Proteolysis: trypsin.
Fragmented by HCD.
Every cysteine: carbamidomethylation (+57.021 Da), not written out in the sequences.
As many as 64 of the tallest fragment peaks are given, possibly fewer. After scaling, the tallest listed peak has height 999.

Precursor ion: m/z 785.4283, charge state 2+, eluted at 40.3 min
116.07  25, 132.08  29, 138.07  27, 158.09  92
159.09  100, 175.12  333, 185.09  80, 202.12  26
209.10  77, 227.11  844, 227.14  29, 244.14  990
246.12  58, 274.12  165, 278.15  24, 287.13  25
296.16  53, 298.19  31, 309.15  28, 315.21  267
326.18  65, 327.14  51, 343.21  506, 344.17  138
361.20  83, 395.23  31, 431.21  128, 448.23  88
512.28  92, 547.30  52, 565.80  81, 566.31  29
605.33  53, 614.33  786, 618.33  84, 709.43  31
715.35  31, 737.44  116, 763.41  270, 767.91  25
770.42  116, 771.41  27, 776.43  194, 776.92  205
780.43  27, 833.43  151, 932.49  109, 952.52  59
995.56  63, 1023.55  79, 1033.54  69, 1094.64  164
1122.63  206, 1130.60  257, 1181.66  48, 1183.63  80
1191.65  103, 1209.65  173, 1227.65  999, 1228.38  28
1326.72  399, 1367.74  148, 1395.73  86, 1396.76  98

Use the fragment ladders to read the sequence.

Precursor m/z 785.4283, charge 2+, neutral mass 1568.842 Da.

y series, read from the C-terminus, beginning at water plus a proton (19.018):
y1 175.12: +156.10 = R
y2 361.20: +186.08 = W
y3 448.23: +87.03 = S
y4 547.30: +99.07 = V
y5 618.33: +71.03 = A
y7 833.43: +215.10 = possibly N + T, or Q + S
y8 932.49: +99.06 = V
y9 1033.54: +101.05 = T
y10 1130.60: +97.06 = P
y11 1227.65: +97.05 = P
y12 1326.72: +99.07 = V
From the final y ion to the full peptide (MH+): 243.13 = possibly D + K, or R + S

b series | from N-terminus | start H+ (1.007):
b2 244.14: +243.13 = possibly D + K, or R + S
b3 343.21: +99.07 = V
b(n) 737.44: +394.23 = an unread stretch
b(n) 952.52: +215.08 = possibly N + T, or Q + S
b(n) 1023.55: +71.03 = A
b(n) 1122.63: +99.08 = V
b(n) 1209.65: +87.02 = S
b(n) 1395.73: +186.08 = W
Interval from the last b ion to the full peptide (MH+ less H2O): 156.11 = R

Putting the steps together: (243.13 Da)VPPTV(215.08 Da)AVSWR. This is not a full sequence.

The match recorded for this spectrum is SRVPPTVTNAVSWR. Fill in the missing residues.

243.13 = SR (calculated 243.133)
215.08 = TN (calculated 215.091)
Its calculated mass is 1568.842 Da, and the precursor gives 1568.842.

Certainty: very high
Peaks accounted for: {"y1-17": 158.09, "imm. W": 159.09, "y1": 175.12, "b2-17": 227.11, "b2": 244.14, "int SW-28": 246.12, "int SW": 274.12, "int PPT-18": 278.15, "int TNA": 287.13, "int PPT": 296.16, "a3": 315.21, "b3-17": 326.18, "b3": 343.21, "y2-17": 344.17, "y2": 361.20, "int VPPT": 395.23, "y3-17": 431.21, "y3": 448.23, "b10^2": 512.28, "y4": 547.30, "y10^2": 565.80, "b12^2": 605.33, "y11^2": 614.33, "y5": 618.33, "a7": 709.43, "y6-17": 715.35, "b7": 737.44, "parent-18^2": 776.43, "parent-17^2": 776.92, "y7": 833.43, "y8": 932.49, "b9": 952.52, "a10": 995.56, "b10": 1023.55, "y9": 1033.54, "b11": 1122.63, "y10": 1130.60, "a12": 1181.66, "b12-18": 1191.65, "b12": 1209.65, "y11": 1227.65, "y12": 1326.72, "a13": 1367.74, "b13": 1395.73}